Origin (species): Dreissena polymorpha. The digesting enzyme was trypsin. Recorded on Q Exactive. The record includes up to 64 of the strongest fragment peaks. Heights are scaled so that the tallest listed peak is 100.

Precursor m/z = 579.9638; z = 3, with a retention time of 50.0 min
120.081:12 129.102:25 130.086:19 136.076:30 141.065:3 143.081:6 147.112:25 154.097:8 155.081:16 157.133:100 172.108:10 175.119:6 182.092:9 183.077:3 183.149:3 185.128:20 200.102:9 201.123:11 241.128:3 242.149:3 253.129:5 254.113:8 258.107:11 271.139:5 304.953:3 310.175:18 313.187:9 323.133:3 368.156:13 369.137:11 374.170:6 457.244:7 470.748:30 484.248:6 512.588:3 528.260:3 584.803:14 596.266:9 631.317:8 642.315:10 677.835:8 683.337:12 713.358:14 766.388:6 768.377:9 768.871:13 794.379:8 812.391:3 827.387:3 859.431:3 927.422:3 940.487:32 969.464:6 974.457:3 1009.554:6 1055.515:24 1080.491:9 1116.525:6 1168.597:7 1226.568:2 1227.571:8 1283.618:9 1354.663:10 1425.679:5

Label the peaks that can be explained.
- y1, 147.112
- y2, 310.175
- y3, 457.244
- y5, 683.337
- y7, 940.487
- y7^2+, 470.748
- y8, 1055.515
- y8^2+, 528.260
- y9, 1168.597
- y9^2+, 584.803
- y10, 1283.618
- y10^2+, 642.315
- y11, 1354.663
- y11^2+, 677.835
- y12^2+, 713.358
- b2, 185.128
- b3, 313.187
- y1-H2O, 129.102
- y1-NH3, 130.086
- y13-H2O^2+, 768.377
- y13-NH3^2+, 768.871
- a2, 157.133
- int AA, 143.081
- int QA-CO, 172.108
- int QA, 200.102
- int IQ, 242.149
- int AAD, 258.107
- int QAA, 271.139
- int PEF, 374.170
- int TRPE, 484.248
- imm(F), 120.081
- imm(Y), 136.076

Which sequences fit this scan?
AIQAADIDTRPEFYK [0.99]

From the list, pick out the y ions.
y1, y2, y3, y5, y7, y8, y9, y10, y11 and y12.